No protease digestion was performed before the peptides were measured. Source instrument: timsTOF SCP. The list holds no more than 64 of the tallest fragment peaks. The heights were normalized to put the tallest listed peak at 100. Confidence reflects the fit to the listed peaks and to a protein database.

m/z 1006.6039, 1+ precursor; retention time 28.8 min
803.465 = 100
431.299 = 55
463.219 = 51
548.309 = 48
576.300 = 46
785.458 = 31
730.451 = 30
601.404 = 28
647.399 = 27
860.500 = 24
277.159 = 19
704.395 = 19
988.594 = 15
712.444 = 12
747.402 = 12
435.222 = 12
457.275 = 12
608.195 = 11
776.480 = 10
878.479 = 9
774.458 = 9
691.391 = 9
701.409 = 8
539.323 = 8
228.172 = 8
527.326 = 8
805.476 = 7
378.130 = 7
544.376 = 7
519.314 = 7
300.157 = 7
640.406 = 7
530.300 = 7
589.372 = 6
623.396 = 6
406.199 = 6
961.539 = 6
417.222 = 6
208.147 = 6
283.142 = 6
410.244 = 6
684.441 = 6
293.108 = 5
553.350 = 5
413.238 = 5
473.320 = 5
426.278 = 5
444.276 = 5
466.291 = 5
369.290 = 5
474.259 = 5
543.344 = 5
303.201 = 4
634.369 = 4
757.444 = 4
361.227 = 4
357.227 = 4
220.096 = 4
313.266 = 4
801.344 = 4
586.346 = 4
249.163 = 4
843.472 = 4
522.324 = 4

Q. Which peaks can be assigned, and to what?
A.
| m/z | ion |
|---|---|
| 803.47 | b7+ |
| 431.30 | y4+ |
| 463.22 | b4+ |
| 548.31 | a5+ |
| 576.30 | b5+ |
| 785.46 | b7-H2O+ |
| 730.45 | y7+ |
| 601.40 | y6+ |
| 860.50 | b8+ |
| 277.16 | b2+ |
| 704.40 | b6+ |
| 988.59 | prec-H2O+ |
| 712.44 | y7-H2O+ |
| 435.22 | a4+ |
| 228.17 | internal KV |
| 544.38 | y5+ |
| 300.16 | internal EGI |
| 406.20 | b3+ |
| 293.11 | internal YE |
| 303.20 | y3+ |
| 249.16 | a2+ |
| 843.47 | b8-NH3+ |

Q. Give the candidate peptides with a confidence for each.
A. LYEGIKVGK (99%)

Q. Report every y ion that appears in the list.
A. y3, y4, y5, y6 and y7.

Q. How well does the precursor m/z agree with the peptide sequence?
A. That is an error of +10.7 ppm, since the calculated m/z is 1006.5932.

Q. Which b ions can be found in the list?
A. b2, b3, b4, b5, b6, b7 and b8.

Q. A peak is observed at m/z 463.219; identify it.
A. The m/z 463.219 peak is b4+, meaning the first 4 residues (LYEG), charge 1+.